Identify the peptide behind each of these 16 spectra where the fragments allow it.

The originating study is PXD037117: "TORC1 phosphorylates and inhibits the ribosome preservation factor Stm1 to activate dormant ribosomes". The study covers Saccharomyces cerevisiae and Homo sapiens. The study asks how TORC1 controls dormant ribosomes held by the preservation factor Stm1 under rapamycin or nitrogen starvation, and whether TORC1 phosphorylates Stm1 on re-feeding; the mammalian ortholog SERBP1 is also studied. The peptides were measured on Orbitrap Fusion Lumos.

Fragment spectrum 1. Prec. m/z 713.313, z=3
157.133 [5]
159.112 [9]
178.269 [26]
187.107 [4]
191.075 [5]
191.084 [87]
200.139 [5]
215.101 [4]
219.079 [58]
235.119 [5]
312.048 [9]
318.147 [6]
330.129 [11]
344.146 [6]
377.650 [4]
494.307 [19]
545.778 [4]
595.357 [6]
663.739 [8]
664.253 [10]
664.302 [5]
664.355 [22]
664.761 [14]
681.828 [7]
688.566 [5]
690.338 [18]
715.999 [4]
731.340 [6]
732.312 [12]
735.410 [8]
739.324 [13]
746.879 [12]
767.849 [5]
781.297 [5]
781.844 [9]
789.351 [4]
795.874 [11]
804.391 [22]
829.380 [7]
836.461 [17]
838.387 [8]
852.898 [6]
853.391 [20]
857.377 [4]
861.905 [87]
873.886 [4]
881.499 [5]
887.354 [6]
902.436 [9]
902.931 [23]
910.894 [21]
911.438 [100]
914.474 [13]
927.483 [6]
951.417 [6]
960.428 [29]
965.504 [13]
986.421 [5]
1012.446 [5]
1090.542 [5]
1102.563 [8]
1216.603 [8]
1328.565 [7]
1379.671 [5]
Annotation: 187.107 (VD-28 internal), 191.084 (a2), 215.101 (VD internal), 219.079 (b2), 235.119 (PH internal), 318.147 (b3), 330.129 (VDD internal), 344.146 (DDI internal), 494.307 (y4), 595.357 (y5), 690.338 (y12-98^2+), 735.410 (y7-98), 739.324 (y12^2+), 746.879 (y13-98^2+), 795.874 (y13^2+), 804.391 (y14-98^2+), 836.461 (y8-98), 861.905 (y15-98^2+), 910.894 (y15^2+), 911.438 (y16-98^2+), 951.417 (y16-18^2+), 960.428 (y16^2+), 965.504 (y9-98), 1102.563 (y10-98), 1216.603 (y11-98), 1379.671 (y12-98)
Hits:
1) SMVDDIYNHETAS[+79.9663]TPHIK, 70%
2) SMVDDIYNHETAST[+79.9663]PHIK, 25%
The doubt is over which residue is modified.
Precursor neutral mass: 2136.917 Da

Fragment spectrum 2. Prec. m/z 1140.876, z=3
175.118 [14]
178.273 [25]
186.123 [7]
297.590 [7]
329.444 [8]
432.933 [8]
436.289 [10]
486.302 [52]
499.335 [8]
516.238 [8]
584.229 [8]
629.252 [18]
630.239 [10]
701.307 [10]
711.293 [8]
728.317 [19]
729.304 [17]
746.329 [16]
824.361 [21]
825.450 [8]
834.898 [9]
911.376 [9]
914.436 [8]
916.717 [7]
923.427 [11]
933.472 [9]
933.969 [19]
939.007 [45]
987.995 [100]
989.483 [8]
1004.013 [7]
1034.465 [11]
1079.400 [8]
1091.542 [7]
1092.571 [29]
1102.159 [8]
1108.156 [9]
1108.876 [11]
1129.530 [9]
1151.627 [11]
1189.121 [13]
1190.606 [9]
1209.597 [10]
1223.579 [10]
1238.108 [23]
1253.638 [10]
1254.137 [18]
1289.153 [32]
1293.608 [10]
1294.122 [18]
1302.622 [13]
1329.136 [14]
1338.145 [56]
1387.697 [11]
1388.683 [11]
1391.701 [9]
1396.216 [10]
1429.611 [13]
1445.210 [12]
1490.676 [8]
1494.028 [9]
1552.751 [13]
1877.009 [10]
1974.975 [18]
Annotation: none made
Hits: unidentified
Precursor neutral mass: 3419.606 Da

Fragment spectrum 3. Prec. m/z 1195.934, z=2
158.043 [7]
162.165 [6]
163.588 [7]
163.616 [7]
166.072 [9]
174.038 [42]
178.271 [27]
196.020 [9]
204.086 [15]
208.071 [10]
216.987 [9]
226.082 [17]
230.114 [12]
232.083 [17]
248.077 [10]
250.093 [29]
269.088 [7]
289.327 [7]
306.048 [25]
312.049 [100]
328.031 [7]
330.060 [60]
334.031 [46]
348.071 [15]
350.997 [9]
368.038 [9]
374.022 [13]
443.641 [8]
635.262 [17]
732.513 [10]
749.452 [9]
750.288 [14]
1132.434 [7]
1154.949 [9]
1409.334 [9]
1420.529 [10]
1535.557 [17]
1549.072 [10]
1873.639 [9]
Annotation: none made
Hits: not identified
Precursor neutral mass: 2389.853 Da

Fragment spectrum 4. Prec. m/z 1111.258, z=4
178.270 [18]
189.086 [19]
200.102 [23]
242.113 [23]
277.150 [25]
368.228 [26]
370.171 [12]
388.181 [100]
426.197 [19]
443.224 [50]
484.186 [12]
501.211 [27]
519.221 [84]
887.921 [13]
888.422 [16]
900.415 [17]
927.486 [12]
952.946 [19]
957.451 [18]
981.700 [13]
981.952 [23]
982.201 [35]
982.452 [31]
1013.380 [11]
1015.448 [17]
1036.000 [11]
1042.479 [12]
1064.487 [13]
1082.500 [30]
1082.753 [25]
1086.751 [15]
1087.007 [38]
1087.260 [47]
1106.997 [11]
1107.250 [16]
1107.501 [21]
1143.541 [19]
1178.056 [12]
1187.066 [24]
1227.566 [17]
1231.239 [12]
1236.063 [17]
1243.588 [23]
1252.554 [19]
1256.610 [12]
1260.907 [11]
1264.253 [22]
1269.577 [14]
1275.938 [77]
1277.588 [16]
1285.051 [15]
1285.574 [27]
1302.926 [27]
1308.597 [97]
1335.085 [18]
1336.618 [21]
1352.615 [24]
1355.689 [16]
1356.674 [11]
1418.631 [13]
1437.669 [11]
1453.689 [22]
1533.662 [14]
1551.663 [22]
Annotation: none made
Hits: unidentified
Precursor neutral mass: 4441.003 Da

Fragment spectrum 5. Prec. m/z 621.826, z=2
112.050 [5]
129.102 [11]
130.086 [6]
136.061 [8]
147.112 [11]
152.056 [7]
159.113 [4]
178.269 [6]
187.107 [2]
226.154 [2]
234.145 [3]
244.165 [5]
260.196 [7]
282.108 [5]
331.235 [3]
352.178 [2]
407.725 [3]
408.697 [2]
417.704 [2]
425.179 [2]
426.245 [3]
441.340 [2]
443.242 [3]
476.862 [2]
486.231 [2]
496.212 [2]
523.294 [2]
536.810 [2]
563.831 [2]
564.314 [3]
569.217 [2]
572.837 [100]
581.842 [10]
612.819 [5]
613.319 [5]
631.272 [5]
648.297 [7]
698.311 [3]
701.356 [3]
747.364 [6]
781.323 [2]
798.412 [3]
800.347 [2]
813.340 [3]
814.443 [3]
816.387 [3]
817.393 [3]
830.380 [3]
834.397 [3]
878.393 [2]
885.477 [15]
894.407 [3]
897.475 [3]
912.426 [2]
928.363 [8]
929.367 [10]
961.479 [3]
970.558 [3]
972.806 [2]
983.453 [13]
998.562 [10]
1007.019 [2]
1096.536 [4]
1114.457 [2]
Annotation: none made
Hits: unassigned
Precursor neutral mass: 1241.637 Da

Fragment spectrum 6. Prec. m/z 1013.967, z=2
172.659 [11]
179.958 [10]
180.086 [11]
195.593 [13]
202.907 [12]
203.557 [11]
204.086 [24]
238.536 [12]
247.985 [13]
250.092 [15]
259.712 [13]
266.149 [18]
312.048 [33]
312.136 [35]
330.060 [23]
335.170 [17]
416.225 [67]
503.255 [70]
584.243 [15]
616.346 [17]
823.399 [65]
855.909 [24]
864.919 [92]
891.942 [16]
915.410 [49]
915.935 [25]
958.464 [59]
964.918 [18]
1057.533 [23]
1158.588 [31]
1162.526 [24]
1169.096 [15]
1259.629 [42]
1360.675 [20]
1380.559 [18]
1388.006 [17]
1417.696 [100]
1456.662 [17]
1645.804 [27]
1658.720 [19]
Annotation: 416.225 (y4), 503.255 (y5), 823.399 (y16^2+), 864.919 (y17-98^2+), 958.464 (y9), 1057.533 (y10), 1158.588 (y11), 1259.629 (y12), 1360.675 (y13), 1417.696 (y14), 1645.804 (y16)
Hits:
1) VTT[+79.9663]PMGTTTVNNNISPSGR, 95%
Precursor neutral mass: 2025.919 Da

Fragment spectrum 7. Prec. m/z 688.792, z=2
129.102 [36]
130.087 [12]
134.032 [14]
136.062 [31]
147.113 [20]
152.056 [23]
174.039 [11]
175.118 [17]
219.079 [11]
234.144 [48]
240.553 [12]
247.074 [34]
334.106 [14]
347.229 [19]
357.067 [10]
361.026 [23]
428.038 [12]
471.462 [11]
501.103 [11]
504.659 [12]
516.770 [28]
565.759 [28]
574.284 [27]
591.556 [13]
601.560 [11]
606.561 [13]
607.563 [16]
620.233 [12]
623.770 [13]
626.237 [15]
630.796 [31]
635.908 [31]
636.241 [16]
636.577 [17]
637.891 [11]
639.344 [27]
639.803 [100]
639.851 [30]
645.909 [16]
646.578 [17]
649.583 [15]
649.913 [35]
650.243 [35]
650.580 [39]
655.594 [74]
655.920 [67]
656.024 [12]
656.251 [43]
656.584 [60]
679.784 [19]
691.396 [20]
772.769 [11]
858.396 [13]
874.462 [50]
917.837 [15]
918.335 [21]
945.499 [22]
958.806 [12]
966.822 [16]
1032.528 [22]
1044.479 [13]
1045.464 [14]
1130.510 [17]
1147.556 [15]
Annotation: 129.102 (y1-18), 130.087 (y1-17), 147.113 (y1), 219.079 (a2), 234.144 (y2), 247.074 (b2), 334.106 (b3), 347.229 (y3), 516.770 (y10-98^2+), 565.759 (y10^2+), 574.284 (y11-98^2+), 639.803 (p-98^2+), 679.784 (p-18^2+), 691.396 (y6), 858.396 (y7), 874.462 (y8-98), 945.499 (y9-98), 1032.528 (y10-98), 1045.464 (b10-98), 1130.510 (y10), 1147.556 (y11-98)
Hits:
1) MDSANS[+79.9663]SEKISK, 95%
2) MDSANSS[+79.9663]EKISK, 5%
The doubt is over which residue is modified.
Precursor neutral mass: 1375.569 Da

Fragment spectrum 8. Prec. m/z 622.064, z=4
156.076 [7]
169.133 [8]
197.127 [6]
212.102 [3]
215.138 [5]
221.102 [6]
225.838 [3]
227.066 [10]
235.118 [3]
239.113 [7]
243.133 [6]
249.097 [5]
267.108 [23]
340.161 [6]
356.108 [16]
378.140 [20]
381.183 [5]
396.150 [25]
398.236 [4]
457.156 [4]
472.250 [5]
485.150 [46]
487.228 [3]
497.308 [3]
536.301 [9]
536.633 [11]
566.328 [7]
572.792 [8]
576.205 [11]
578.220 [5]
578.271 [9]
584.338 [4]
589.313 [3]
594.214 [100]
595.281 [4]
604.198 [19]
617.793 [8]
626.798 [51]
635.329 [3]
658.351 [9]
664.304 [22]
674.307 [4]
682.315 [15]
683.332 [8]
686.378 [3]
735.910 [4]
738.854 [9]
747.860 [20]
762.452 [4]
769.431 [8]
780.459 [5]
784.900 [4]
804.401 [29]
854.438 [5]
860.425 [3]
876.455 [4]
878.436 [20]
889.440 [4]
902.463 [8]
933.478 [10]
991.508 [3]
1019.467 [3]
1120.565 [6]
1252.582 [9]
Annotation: 340.161 (y9^3+), 381.183 (b7-18^2+), 398.236 (b4-98), 472.250 (y4), 497.308 (b5-98), 578.271 (y10^2+), 584.338 (b6-98), 595.281 (b5), 626.798 (y11^2+), 664.304 (b6-18), 674.307 (y6), 682.315 (b6), 683.332 (y12^2+), 738.854 (y13-18^2+), 747.860 (y13^2+), 780.459 (b8-98), 804.401 (y14^2+), 860.425 (b8-18), 878.436 (b8), 889.440 (y8), 902.463 (y16^2+), 1120.565 (b10), 1252.582 (y11)
Hits:
1) KS[+79.9663]SLVSPVLEIPHESKSDTHSK, 55%
2) KSS[+79.9663]LVSPVLEIPHESKSDTHSK, 40%
The doubt is over which residue is modified.
Precursor neutral mass: 2484.227 Da

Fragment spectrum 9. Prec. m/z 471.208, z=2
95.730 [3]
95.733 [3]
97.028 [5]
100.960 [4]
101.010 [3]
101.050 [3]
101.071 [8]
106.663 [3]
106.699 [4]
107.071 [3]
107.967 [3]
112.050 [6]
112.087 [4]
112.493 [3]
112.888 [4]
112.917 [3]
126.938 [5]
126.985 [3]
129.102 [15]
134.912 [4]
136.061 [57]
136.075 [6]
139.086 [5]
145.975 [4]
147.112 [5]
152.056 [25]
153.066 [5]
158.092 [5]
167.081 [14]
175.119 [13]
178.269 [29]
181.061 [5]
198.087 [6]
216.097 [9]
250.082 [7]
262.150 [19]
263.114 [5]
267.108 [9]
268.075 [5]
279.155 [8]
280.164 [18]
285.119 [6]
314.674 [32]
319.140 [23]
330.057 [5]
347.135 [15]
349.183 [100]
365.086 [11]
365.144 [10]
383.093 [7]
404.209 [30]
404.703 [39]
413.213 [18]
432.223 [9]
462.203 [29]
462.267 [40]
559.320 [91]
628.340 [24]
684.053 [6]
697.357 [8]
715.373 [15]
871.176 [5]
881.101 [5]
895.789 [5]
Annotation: 101.071 (a1), 112.087 (R-17 immonium), 158.092 (y1-17), 175.119 (y1), 198.087 (b2-18), 216.097 (b2), 262.150 (y2), 280.164 (y5^2+), 285.119 (b3-98), 314.674 (y6-98^2+), 349.183 (y3), 365.086 (b3-18), 383.093 (b3), 462.203 (p-18^2+), 462.267 (y4), 559.320 (y5), 628.340 (y6-98), 715.373 (y7-98)
Hits:
1) QSS[+79.9663]PLSSR, 98%
Precursor neutral mass: 940.401 Da

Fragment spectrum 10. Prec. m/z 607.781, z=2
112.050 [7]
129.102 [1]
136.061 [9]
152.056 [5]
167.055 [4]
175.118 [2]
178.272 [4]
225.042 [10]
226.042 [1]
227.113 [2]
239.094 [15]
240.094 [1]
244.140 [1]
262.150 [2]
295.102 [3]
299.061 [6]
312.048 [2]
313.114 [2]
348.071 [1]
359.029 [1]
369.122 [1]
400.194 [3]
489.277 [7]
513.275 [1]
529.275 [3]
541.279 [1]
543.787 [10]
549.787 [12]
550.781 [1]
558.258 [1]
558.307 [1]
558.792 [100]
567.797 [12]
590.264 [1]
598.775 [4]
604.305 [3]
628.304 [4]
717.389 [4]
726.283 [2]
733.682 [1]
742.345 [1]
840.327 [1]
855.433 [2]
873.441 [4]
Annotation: 175.118 (y1), 227.113 (b2-17), 244.140 (b2), 262.150 (y2), 400.194 (b4-98), 489.277 (y4), 513.275 (b5-98), 558.792 (p-98^2+), 598.775 (p-18^2+), 604.305 (y5), 628.304 (b6-98), 717.389 (y6), 726.283 (b6), 742.345 (b7-98), 840.327 (b7), 855.433 (b8-98), 873.441 (y8-98)
Hits:
1) SRSS[+79.9663]IDNISR, 55%
2) SRS[+79.9663]SIDNISR, 45%
The doubt is over which residue is modified.
Precursor neutral mass: 1213.547 Da

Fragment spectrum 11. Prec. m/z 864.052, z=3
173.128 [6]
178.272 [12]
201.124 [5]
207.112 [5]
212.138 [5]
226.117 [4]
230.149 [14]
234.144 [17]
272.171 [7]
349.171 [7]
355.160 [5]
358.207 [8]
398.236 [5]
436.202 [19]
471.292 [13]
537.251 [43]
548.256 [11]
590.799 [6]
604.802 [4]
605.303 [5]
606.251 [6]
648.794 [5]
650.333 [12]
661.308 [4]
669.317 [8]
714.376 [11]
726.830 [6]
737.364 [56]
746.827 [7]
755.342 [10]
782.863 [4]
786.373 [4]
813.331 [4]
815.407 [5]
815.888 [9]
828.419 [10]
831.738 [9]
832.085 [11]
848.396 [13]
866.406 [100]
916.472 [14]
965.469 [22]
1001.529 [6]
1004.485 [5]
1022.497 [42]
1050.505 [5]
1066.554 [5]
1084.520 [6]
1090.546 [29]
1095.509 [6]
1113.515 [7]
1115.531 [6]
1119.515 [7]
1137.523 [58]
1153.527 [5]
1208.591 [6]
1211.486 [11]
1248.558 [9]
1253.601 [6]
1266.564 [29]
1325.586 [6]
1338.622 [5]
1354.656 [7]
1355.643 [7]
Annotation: 173.128 (SI-28 internal), 201.124 (SI internal), 212.138 (b2-18), 230.149 (b2), 234.144 (y2), 349.171 (y3), 358.207 (b3), 436.202 (y4), 471.292 (b4), 537.251 (y5), 606.251 (b10^2+), 650.333 (y6), 714.376 (b6), 737.364 (y7), 813.331 (b14^2+), 828.419 (b7), 848.396 (y8-18), 866.406 (y8), 965.469 (y9), 1004.485 (y10-18), 1022.497 (y10), 1113.515 (b10-98), 1119.515 (y11-18), 1137.523 (y11), 1211.486 (b10), 1248.558 (y12-18), 1266.564 (y12), 1355.643 (b12-98)
Hits:
1) TKQINENTS[+79.9663]DLEDGVESITSDSK, 50%
2) TKQINENT[+79.9663]SDLEDGVESITSDSK, 50%
The doubt is over which residue is modified.
Precursor neutral mass: 2589.134 Da

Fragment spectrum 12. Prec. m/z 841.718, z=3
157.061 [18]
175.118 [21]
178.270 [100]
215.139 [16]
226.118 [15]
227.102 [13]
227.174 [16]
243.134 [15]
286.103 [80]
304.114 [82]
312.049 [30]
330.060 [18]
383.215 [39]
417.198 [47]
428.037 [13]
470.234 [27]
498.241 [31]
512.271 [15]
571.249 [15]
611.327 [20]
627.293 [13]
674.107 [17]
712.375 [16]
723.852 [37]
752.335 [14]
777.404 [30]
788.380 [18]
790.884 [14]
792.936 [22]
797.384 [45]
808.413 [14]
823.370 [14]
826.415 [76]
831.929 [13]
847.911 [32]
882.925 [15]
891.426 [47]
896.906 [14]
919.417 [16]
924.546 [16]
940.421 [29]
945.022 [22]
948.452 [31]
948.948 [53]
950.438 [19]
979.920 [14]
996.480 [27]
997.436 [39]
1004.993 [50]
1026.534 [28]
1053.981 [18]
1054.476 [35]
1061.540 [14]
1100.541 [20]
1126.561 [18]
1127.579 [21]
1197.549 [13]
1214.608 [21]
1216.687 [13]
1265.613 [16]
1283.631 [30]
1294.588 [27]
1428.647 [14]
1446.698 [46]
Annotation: 157.061 (b2-18), 175.118 (y1), 215.139 (TL internal), 227.174 (LL internal), 243.134 (EL internal), 286.103 (b3-18), 304.114 (b3), 383.215 (y3), 417.198 (b4), 498.241 (y4), 512.271 (b5-18), 611.327 (y5), 627.293 (b6-17), 712.375 (y6), 723.852 (y13-98^2+), 797.384 (y14-98^2+), 808.413 (y7-18), 826.415 (y7), 847.911 (y15-98^2+), 891.426 (y16-98^2+), 896.906 (y15^2+), 940.421 (y16^2+), 948.452 (y17-98^2+), 948.948 (y17-98^2+ 13C), 997.436 (y17^2+), 1004.993 (y18-98^2+), 1026.534 (y9), 1053.981 (y18^2+), 1054.476 (y18^2+ 13C), 1061.540 (y19-98^2+), 1127.579 (y10), 1214.608 (y11), 1283.631 (y12-98), 1446.698 (y13-98)
Hits:
1) SSELLNSTFYS[+79.9663]STSINTLDHAR, 80%
2) SSELLNSTFYSS[+79.9663]TSINTLDHAR, 15%
The doubt is over which residue is modified.
Precursor neutral mass: 2522.132 Da

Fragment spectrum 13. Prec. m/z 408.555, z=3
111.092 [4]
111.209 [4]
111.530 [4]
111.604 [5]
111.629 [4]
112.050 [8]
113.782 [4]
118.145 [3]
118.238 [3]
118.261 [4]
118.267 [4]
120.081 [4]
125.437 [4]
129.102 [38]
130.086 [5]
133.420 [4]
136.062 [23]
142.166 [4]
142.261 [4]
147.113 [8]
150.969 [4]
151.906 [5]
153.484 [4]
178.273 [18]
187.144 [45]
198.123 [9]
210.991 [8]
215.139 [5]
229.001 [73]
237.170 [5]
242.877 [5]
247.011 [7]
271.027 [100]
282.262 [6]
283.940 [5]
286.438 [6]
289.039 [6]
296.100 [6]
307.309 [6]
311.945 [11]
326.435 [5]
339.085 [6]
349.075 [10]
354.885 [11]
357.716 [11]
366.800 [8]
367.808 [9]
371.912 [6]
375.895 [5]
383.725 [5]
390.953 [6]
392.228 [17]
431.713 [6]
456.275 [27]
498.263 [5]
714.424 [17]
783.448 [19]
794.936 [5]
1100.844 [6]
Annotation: none made
Hits: no reliable match
Precursor neutral mass: 1222.643 Da

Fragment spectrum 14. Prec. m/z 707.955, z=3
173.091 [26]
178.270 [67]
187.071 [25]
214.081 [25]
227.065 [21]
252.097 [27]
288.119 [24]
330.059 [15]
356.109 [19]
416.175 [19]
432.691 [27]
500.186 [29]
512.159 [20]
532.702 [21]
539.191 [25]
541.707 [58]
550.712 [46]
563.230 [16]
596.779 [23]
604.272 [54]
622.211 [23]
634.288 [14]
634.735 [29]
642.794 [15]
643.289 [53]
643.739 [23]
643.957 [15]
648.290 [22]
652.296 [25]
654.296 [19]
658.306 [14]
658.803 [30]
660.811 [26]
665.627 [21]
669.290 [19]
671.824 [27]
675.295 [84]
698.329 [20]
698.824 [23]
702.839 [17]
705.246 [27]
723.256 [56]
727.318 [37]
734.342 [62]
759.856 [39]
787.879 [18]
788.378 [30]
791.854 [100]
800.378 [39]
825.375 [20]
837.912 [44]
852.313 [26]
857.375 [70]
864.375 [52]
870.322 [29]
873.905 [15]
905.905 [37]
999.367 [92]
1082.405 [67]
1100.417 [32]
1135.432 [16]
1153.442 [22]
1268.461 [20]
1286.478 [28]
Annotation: 214.081 (b3-98), 432.691 (y6^2+), 596.779 (y9^2+), 604.272 (y14^3+), 652.296 (y10-17^2+), 660.811 (y10^2+), 675.295 (p-98^3+), 727.318 (y5), 734.342 (y11^2+), 759.856 (y12-64^2+), 791.854 (y12^2+), 800.378 (y6-64), 825.375 (y13-64^2+), 857.375 (y13^2+), 864.375 (y6), 873.905 (y14-64^2+), 905.905 (y14^2+)
Hits:
1) S[+79.9663]SGPMDFQNTIHNM[+15.9949]QYR, 75%
2) SS[+79.9663]GPMDFQNTIHNM[+15.9949]QYR, 25%
The doubt is over which residue is modified.
Precursor neutral mass: 2120.843 Da

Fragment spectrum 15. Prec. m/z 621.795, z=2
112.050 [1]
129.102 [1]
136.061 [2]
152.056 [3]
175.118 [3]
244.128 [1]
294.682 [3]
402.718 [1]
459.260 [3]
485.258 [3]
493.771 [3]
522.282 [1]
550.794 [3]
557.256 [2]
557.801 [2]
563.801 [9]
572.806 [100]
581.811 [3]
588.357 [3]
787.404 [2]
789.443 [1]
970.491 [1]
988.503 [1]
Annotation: 175.118 (y1), 294.682 (y5^2+), 402.718 (y7^2+), 459.260 (y8^2+), 493.771 (y9-98^2+), 522.282 (y10-98^2+), 557.256 (b6-98), 572.806 (p-98^2+), 588.357 (y5), 787.404 (y7-17), 970.491 (b10-98)
Hits:
1) TGS[+79.9663]LTDLSGRR, 98%
Precursor neutral mass: 1241.575 Da

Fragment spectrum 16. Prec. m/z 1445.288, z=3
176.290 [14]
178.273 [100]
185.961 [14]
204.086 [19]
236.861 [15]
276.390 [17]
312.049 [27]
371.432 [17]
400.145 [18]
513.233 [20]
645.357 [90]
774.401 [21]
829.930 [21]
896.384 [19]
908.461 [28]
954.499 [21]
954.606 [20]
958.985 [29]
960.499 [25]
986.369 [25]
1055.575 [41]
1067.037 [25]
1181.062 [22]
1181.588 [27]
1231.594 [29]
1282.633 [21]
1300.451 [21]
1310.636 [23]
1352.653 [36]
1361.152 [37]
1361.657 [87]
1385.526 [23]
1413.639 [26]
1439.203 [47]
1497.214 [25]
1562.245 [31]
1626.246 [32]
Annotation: none made
Hits: no reliable match
Precursor neutral mass: 4332.842 Da